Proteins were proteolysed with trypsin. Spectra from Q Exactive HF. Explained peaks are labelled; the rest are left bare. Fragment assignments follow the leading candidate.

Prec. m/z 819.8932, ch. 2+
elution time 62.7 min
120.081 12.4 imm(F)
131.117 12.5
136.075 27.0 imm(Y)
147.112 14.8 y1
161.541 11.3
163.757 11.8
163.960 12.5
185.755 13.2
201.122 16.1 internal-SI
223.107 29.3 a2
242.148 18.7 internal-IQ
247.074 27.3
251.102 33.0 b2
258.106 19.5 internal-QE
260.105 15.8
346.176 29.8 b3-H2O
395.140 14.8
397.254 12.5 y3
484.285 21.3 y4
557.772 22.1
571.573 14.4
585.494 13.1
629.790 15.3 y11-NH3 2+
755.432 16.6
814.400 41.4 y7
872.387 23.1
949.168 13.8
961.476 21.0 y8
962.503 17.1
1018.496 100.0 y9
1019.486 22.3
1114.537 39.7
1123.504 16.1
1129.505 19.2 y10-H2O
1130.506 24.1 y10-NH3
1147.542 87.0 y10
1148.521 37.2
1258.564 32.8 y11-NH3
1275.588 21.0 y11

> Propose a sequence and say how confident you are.
1. YSIQEGFSNESHLK 99%

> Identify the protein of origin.
Cytokinin riboside 5'-monophosphate phosphoribohydrolase (BATR1942_15220, A0ABM5M1N2), residues 148 to 161.

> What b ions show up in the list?
b2.

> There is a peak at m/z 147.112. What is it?
The ion observed at m/z 147.112 is y1. It represents the last residue (K), charge 1+.

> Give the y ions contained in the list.
y1, y3, y4, y7, y8, y9, y10 and y11.